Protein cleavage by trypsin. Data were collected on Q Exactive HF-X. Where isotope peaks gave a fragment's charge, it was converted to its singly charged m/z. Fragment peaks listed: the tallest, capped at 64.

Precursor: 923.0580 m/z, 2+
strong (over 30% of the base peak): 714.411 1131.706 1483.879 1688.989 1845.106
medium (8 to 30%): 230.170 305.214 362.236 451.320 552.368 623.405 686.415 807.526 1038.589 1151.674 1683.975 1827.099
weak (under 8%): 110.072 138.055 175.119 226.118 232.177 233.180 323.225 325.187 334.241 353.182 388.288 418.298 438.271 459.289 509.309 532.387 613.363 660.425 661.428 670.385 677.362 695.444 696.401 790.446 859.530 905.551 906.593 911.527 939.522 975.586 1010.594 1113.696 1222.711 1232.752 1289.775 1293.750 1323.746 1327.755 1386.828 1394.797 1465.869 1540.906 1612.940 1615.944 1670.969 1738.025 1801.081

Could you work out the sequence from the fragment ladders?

Precursor: m/z 923.0580; charge: 2+; neutral mass: 1844.101 Da.

y series, read from the C-terminus, beginning at water plus a proton (19.018):
y1 451.320: +432.302 = K(+304.21)
y2 552.368: +101.048 = T
y3 623.405: +71.037 = A
y5 807.526: +184.121 = a gap (could be A + L/I, in either order)
y6 906.593: +99.067 = V
y8 1131.706: +225.113 = a gap (could be P + Q, in either order)
y9 1232.752: +101.046 = T
y10 1289.775: +57.023 = G
y11 1386.828: +97.053 = P
y12 1483.879: +97.051 = P
Subtracting the last y ion from MH+: 361.23 = G with the terminal +304.21

With a proton (1.007) as the starting point, the b ladder from the N-terminus reads:
b1 362.236: +361.229 = G with the terminal +304.21
b2 459.289: +97.053 = P
b4 613.363: +154.074 = a gap (could be G + P, in either order)
b5 714.411: +101.048 = T
b7 939.522: +225.111 = a gap (could be P + Q, in either order)
b8 1038.589: +99.067 = V
b9 1151.674: +113.085 = L/I
b10 1222.711: +71.037 = A
b11 1293.750: +71.039 = A
b12 1394.797: +101.047 = T
Last b -> MH+ - H2O (whole peptide): 432.30 = K(+304.21)

Result: (+304.21)-GPPGT<225.111>VLAATK(+304.21), incomplete where a mass is shown. Each L may be isoleucine.

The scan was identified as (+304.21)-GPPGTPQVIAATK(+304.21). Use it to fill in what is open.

225.111 = PQ (calculated 225.111)
Peptide mass: 1844.102 Da (calculated).

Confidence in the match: very high
Annotation:
ion	m/z
int(PQ)	226.118
whole tag	305.214
int(PQV)	325.187
a1+	334.241
int(PPGT)	353.182
b1+	362.236
int(PQVI)	438.271
y1+	451.320
b2+	459.289
int(PQVIA)	509.309
y2+	552.368
b4+	613.363
y3+	623.405
a5+	686.415
b5-H2O+	696.401
b5+	714.411
y5+	807.526
y6+	906.593
a7+	911.527
b7+	939.522
a8+	1010.594
b8+	1038.589
y8-H2O+	1113.696
y8+	1131.706
b9+	1151.674
b10+	1222.711
y9+	1232.752
y10+	1289.775
b11+	1293.750
y11+	1386.828
b12+	1394.797
y12-H2O+	1465.869
y12+	1483.879
p+	1845.106